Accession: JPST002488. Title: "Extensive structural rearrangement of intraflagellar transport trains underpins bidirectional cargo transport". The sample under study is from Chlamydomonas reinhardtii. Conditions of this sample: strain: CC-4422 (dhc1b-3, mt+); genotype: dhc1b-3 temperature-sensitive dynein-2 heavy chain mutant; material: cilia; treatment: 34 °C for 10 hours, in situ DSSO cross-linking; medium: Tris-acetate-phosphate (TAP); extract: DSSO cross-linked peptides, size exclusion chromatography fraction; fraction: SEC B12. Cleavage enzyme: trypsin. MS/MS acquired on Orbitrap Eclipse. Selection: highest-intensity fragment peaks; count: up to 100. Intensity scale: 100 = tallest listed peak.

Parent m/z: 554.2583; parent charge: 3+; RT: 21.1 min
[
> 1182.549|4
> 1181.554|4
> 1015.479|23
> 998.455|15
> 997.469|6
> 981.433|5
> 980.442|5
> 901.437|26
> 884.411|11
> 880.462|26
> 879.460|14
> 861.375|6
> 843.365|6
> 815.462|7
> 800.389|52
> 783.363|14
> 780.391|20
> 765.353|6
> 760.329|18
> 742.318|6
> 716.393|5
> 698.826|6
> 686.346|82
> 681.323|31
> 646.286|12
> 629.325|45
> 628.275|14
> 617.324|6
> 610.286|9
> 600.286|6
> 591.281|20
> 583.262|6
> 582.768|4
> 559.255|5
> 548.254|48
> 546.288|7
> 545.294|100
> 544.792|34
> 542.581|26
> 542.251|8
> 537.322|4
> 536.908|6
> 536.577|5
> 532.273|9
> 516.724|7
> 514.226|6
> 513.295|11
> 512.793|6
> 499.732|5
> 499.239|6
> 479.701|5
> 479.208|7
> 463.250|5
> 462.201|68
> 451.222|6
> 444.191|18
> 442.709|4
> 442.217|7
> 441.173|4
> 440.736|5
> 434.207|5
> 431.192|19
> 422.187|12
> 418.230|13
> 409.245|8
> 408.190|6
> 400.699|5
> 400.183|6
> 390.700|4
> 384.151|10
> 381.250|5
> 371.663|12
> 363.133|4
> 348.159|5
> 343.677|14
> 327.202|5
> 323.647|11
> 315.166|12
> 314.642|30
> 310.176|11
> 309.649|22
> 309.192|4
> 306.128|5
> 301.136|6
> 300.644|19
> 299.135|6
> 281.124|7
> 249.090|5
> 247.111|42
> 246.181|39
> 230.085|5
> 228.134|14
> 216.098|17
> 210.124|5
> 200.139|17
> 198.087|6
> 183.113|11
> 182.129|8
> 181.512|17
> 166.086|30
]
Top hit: VM[+15.9949]TNPSNTNGPNGDVK
Confidence: 0.99
Mods: oxidation on M2; Monoisotopic mass: 1659.7522 Da; Mass error: +0.5 ppm; Backbone bonds with an ion: 12 of 15; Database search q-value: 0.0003; From protein: Superoxide dismutase [Mn], mitochondrial (SODA, Q42684); Species: Chlamydomonas reinhardtii; Neutral mass: 1659.753 Da; Stretches of unproven order: V1-M2, G13-D14, V15-K16
Annotated peaks:
183.113 b2-CH4SO
198.087 int TN-H2O
216.098 int TN
246.181 y2
247.111 b2
249.090 int M[+15.9949]T
281.124 int NPS-H2O
299.135 int NPS
315.166 y6^2
343.677 y7^2
348.159 b3
363.133 int M[+15.9949]TN
384.151 int PNGD
400.183 int TNPS
400.699 y8^2
418.230 y4
434.207 a4
442.217 y9-H2O^2
442.709 y9-NH3^2
444.191 b4-H2O
451.222 y9^2
462.201 b4
499.239 y10-H2O^2
499.732 y10-NH3^2
514.226 int PSNTN
532.273 y5
548.254 precursor-H2O^3
559.255 b5
591.281 y12-H2O^2
600.286 y12^2
628.275 b6-H2O
629.325 y6
646.286 b6
686.346 y7
698.826 y14-H2O^2
742.318 b7-H2O
760.329 b7
783.363 y8-NH3
800.389 y8
843.365 b8-H2O
861.375 b8
884.411 y9-NH3
901.437 y9
997.469 y10-H2O
998.455 y10-NH3
1015.479 y10
1181.554 y12-H2O
1182.549 y12-H2O+i